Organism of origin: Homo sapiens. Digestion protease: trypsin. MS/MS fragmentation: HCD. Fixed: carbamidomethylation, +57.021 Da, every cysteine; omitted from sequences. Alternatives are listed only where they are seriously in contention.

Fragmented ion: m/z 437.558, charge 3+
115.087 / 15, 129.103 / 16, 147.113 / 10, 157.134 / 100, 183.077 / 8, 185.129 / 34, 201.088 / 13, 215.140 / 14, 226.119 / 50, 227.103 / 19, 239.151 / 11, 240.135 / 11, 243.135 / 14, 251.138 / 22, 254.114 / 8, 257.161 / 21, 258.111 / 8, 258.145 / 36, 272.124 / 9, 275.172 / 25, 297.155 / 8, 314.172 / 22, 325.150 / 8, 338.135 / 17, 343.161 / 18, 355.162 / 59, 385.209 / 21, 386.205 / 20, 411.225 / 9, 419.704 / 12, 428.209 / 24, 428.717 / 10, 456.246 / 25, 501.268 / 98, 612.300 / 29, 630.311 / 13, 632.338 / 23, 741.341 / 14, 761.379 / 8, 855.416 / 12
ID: AIEAAPQEPEQK
Match probability: 99%
Chemical formula: C56H91N15O21; Share of listed intensity explained: 84%; Observed mass: 1309.652 Da; Stretches of unproven order: A1-I2, P6-Q7, P9-E10
Identified fragments: y1 at 147.113, y2 at 275.172, y4 at 501.268, y4 2+ at 251.138, y5 at 630.311, y7 at 855.416, b2 at 185.129, b3 at 314.172, b4 at 385.209, b5 at 456.246, y1-H2O at 129.103, y2-H2O at 257.161, y2-NH3 at 258.145, y3-H2O at 386.205, y5-H2O at 612.300, y6-NH3 at 741.341, y7-NH3 2+ at 419.704, a2 at 157.134, internal EA-H2O at 183.077, internal EA at 201.088, internal IE-CO at 215.140, internal PQ at 226.119, internal EP at 227.103, internal AAP at 240.135, internal IE at 243.135, internal EAA-H2O at 254.114, internal QE at 258.111, internal EAA at 272.124, internal APQ at 297.155, internal PQE at 355.162